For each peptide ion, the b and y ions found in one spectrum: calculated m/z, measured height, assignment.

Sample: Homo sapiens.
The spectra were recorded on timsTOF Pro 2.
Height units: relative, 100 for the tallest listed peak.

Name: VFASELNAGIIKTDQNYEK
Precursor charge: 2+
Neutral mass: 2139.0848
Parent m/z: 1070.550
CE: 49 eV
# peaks
247.144 / 42 [b2],
276.155 / 40 [y2],
318.181 / 42 [b3],
439.219 / 18 [y3],
534.256 / 65 [b5],
647.340 / 75 [b6],
681.320 / 37 [y5],
761.383 / 17 [b7],
832.420 / 37 [b8],
897.395 / 100 [y7],
1025.490 / 40 [y8],
1138.574 / 85 [y9],
1308.679 / 72 [y11],
1344.752 / 17 [b13],
1379.717 / 18 [y12],
1493.759 / 68 [y13]
$$$$

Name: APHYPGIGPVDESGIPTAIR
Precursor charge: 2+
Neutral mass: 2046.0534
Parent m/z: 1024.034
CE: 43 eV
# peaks
306.156 / 16 [b3],
460.288 / 100 [y4],
469.219 / 55 [b4],
557.341 / 55 [y5],
566.272 / 40 [b5],
736.378 / 84 [b7],
793.399 / 24 [b8],
943.521 / 45 [y9],
1254.669 / 42 [y12],
1320.622 / 21 [b13],
1377.643 / 37 [b14],
1578.849 / 47 [y16]
$$$$

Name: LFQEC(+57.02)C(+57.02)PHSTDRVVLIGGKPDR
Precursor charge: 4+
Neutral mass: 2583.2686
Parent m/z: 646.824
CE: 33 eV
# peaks
261.160 / 67 [b2],
315.172 / 47 [y6^2+],
371.714 / 24 [y7^2+],
387.199 / 54 [y3],
389.218 / 43 [b3],
428.256 / 84 [y8^2+],
515.294 / 9 [y4],
572.315 / 44 [y5],
605.375 / 100 [y11^2+],
629.337 / 79 [y6],
713.412 / 28 [y13^2+],
742.421 / 49 [y7],
756.928 / 46 [y14^2+],
825.458 / 23 [y15^2+],
838.322 / 66 [b6],
855.505 / 39 [y8],
873.984 / 45 [y16^2+],
953.999 / 9 [y17^2+],
954.573 / 47 [y9],
1034.015 / 28 [y18^2+],
1035.498 / 41 [b18^2+],
1053.641 / 24 [y10],
1098.536 / 22 [y19^2+],
1099.546 / 11 [b19^2+],
1162.565 / 54 [y20^2+],
1209.743 / 19 [y11]
$$$$

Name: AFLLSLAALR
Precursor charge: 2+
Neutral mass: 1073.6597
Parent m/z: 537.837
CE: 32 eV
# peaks
219.113 / 30 [b2],
332.197 / 49 [b3],
359.240 / 22 [y3],
430.277 / 42 [y4],
543.361 / 18 [y5],
630.393 / 100 [y6],
743.477 / 85 [y7],
856.561 / 57 [y8]
$$$$

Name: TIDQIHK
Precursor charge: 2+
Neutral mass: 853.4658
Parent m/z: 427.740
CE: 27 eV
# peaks
215.139 / 100 [b2],
284.172 / 74 [y2],
397.256 / 22 [y3],
525.314 / 24 [y4],
640.341 / 59 [y5],
753.425 / 26 [y6]
$$$$

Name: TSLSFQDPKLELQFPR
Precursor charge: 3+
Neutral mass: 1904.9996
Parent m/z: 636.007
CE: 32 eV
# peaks
419.240 / 38 [y3],
515.806 / 8 [y8^2+],
536.271 / 19 [b5],
547.299 / 18 [y4],
559.298 / 18 [b10^2+],
564.332 / 36 [y9^2+],
621.846 / 53 [y10^2+],
660.383 / 66 [y5],
685.875 / 42 [y11^2+],
759.409 / 8 [y12^2+],
789.425 / 63 [y6],
802.925 / 100 [y13^2+],
859.467 / 32 [y14^2+],
902.509 / 32 [y7],
902.983 / 15 [y15^2+],
1127.657 / 69 [y9],
1242.684 / 26 [y10],
1517.811 / 29 [y12]
$$$$

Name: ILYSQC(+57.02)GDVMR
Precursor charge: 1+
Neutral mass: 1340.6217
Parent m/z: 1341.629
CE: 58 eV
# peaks
306.159 / 21 [y2],
405.228 / 100 [y3],
520.255 / 50 [y4],
765.360 / 44 [b6],
1036.477 / 87 [b9]
$$$$

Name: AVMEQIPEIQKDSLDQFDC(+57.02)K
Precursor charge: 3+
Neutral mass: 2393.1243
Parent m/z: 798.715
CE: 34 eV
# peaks
307.143 / 36 [y2],
431.196 / 23 [b4],
463.208 / 8 [y7^2+],
559.254 / 34 [b5],
569.239 / 47 [y4],
628.285 / 23 [y10^2+],
672.339 / 8 [b6],
692.314 / 35 [y11^2+],
812.324 / 20 [y6],
813.377 / 46 [y13^2+],
861.904 / 74 [y14^2+],
918.446 / 100 [y15^2+],
925.408 / 34 [y7],
982.475 / 16 [y16^2+],
1046.996 / 61 [y17^2+],
1112.517 / 94 [y18^2+],
1127.467 / 37 [y9],
1255.562 / 28 [y10],
1625.748 / 8 [y13]
$$$$

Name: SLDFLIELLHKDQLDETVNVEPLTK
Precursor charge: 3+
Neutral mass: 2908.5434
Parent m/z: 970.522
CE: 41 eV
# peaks
458.297 / 100 [y4],
463.219 / 80 [b4],
576.303 / 44 [b5],
800.451 / 39 [y7],
864.954 / 41 [y15^2+],
955.499 / 71 [b16^2+],
1046.568 / 38 [y18^2+],
1357.721 / 25 [y12]
$$$$